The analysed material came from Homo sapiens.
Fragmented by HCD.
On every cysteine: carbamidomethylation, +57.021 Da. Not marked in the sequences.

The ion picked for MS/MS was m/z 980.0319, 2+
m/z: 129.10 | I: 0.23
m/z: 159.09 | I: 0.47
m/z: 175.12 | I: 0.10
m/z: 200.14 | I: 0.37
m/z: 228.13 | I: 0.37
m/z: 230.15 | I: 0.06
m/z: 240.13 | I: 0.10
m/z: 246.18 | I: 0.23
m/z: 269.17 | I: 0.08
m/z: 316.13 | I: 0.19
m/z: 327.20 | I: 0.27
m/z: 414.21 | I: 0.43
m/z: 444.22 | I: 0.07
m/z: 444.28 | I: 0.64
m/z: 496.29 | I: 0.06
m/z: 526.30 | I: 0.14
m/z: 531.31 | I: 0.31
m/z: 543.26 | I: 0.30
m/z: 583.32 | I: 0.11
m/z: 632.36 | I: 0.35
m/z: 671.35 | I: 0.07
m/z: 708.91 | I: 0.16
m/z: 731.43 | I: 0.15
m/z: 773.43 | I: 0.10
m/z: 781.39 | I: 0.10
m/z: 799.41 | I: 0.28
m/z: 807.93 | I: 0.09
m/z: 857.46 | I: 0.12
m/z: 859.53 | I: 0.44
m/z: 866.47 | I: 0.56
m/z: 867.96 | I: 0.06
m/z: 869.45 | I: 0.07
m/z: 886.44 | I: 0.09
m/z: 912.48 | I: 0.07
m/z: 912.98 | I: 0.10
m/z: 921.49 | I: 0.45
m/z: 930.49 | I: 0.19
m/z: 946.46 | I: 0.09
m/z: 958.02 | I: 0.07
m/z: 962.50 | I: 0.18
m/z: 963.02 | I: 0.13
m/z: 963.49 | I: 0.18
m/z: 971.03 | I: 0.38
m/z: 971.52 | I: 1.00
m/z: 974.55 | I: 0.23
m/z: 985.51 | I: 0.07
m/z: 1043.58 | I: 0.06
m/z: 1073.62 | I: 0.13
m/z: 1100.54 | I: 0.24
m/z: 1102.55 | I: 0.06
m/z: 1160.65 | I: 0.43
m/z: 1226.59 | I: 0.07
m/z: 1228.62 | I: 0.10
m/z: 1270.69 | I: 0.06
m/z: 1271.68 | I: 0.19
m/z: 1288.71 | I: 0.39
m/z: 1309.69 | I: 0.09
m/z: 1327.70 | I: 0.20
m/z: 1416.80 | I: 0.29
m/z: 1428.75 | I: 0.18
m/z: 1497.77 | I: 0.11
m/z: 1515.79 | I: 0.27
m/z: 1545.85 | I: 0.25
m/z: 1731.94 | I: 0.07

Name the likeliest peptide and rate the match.
1. NLWEKQSVDKVTSPTKV, 99%

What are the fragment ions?
246.18 y2
444.28 y4
531.31 y5
632.36 y6
731.43 y7
859.53 y8
974.55 y9
1073.62 y10
1160.65 y11
1288.71 y12
1416.80 y13
708.91 y13++
1545.85 y14
773.43 y14++
1731.94 y15
866.47 y15++
228.13 b2
414.21 b3
543.26 b4
671.35 b5
799.41 b6
886.44 b7
985.51 b8
1100.54 b9
1228.62 b10
1327.70 b11
1428.75 b12
1515.79 b13
921.49 b16++
1270.69 y12-H2O
1271.68 y12-NH3
781.39 b6-H2O
1309.69 b11-H2O
1497.77 b13-H2O
912.48 b16-H2O++
912.98 b16-NH3++
200.14 a2
971.03 prec-H2O++
971.52 prec-NH3++
230.15 int TK
316.13 int WE
327.20 int PTK
444.22 int WEK
159.09 imm(W)

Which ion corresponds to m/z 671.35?
The ion b5 accounts for m/z 671.35: the first 5 residues (NLWEK), charge 1+.

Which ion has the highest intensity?
mz=971.52; ion=prec-NH3++; description=the whole peptide after loss of ammonia